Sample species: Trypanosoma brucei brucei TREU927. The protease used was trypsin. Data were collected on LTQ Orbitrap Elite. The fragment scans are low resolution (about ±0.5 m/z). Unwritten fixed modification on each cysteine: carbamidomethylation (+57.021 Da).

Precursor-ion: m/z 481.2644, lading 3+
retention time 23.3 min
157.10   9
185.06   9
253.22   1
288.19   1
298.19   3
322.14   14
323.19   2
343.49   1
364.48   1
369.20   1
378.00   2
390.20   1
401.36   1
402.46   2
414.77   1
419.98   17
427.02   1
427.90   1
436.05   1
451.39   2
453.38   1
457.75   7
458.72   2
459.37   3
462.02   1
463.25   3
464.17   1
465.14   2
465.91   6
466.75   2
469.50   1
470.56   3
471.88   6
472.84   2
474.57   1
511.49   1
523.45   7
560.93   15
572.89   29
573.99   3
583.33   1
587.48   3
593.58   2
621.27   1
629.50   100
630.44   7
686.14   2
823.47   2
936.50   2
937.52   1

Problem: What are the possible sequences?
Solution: ALLVEHVKDDFR
Reliability: very high, 99%

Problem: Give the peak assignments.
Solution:
* 629.50 = y10²⁺
* 572.89 = y9²⁺
* 419.98 = y10³⁺ or y3-NH3
* 560.93 = b10²⁺
* 322.14 = y2
* 185.06 = b2
* 157.10 = a2 or y1-H2O
* 457.75 = y11³⁺
* 523.45 = y8²⁺
* 298.19 = b3
* 686.14 = y11²⁺

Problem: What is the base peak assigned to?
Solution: The peak at m/z 629.50 belongs to y10²⁺, i.e. the last 10 residues (LVEHVKDDFR), charge 2+.

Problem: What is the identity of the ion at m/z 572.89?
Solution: m/z 572.89 is assigned as y9²⁺, that is, the last 9 residues (VEHVKDDFR), charge 2+.